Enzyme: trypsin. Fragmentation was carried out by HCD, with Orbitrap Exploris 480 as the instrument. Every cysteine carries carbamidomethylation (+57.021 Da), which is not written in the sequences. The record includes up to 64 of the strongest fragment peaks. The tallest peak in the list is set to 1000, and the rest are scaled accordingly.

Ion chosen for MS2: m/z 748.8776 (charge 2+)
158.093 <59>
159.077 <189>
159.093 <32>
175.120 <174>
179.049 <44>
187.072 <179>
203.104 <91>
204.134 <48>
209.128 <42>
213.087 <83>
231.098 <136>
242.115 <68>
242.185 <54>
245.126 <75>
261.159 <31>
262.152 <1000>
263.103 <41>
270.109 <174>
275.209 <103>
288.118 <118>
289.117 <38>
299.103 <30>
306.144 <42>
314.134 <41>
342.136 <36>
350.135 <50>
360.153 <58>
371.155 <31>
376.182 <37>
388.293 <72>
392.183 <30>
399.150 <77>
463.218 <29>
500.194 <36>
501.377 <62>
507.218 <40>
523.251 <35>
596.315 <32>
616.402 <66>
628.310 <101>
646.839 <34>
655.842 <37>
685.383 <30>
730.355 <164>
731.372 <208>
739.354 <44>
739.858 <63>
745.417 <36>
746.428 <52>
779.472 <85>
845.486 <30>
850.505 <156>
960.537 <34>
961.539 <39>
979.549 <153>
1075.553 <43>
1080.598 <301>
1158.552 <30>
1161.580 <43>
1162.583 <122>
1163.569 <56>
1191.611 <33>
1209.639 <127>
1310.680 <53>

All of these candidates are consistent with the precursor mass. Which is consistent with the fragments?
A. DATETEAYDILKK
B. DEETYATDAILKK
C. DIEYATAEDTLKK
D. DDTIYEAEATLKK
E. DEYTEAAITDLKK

A. For the b and y ions, the match counts are 13 for A, 3 for B, 2 for C, 2 for D and 2 for E.

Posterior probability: 99%
Fragment assignments: 159.077 a2 | 187.072 b2 | 270.109 b3-H2O | 275.209 y2 | 288.118 b3 | 350.135 int AYD | 388.293 y3 | 392.183 int YDI | 399.150 b4-H2O | 463.218 int AYDI | 501.377 y4 | 596.315 y10-H2O^2+ | 616.402 y5 | 646.839 y11-H2O^2+ | 655.842 y11^2+ | 779.472 y6 | 850.505 y7 | 961.539 y8-H2O | 979.549 y8 | 1080.598 y9 | 1209.639 y10 | 1310.680 y11